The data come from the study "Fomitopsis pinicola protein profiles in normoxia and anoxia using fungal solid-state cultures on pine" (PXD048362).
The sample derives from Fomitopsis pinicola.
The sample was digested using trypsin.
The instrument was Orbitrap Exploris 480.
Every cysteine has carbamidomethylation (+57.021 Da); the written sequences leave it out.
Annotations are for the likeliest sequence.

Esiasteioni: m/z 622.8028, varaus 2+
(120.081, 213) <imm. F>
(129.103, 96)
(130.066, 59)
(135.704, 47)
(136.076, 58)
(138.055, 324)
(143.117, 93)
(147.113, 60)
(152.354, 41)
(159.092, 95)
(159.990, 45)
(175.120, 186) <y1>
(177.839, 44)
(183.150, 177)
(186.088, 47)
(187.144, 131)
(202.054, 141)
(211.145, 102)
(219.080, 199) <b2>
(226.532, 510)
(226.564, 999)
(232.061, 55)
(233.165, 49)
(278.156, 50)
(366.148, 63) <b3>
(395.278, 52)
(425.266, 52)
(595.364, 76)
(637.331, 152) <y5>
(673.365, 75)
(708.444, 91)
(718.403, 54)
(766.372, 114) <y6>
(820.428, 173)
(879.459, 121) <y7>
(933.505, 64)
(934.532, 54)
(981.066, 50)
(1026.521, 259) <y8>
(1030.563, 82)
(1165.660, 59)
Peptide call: AM(+15.99)FLEFLSDR, probability 0.75; else AM(+15.99)FIEFLSDR, probability 0.25
These differ only by I and L, which have the same mass.